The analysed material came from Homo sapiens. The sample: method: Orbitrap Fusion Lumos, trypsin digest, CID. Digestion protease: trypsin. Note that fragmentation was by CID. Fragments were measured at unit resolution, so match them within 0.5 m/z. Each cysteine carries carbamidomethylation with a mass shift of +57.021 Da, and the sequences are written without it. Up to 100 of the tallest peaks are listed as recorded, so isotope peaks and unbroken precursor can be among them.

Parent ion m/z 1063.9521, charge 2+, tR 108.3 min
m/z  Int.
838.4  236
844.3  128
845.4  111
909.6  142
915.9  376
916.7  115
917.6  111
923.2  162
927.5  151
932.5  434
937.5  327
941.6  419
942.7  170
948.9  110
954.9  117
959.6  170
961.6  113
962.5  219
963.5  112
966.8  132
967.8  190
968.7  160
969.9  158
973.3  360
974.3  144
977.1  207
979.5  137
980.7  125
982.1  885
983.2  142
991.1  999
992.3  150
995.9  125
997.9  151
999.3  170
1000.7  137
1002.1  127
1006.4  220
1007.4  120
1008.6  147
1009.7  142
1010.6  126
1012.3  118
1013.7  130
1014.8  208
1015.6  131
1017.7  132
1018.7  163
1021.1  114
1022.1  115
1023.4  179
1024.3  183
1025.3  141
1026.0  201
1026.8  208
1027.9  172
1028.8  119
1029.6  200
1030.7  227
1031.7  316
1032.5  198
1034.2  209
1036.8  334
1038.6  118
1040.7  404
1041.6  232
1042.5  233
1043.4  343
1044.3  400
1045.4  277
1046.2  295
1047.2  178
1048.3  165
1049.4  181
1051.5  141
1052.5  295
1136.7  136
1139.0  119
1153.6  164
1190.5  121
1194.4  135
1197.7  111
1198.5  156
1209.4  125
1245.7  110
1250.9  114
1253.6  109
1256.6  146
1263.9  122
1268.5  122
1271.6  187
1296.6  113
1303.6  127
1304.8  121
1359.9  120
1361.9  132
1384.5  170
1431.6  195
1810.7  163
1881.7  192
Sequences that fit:
  GNDDHWIVDTDYDTYAVQ	0.99
Mods: none; Molecular formula: C93H127N23O35; Precursor mass error: +1.5 ppm; Explained intensity: 17%; Bonds covered: 9 of 17; Protein's organism: Homo sapiens; Neutral mass: 2125.890 Da; Termini: one end was not made by the enzyme; Order not fixed by the main ion series: G1-I7, D13-Y15
Fragment annotation: {"991.1": "b_17 2+", "941.6": "b_16 2+", "937.5": "b_8", "1052.5": "b_9", "838.4": "b_7", "1431.6": "b_12", "1881.7": "b_16", "1153.6": "b_10", "1810.7": "b_15", "1268.5": "b_11", "1190.5": "y_10"}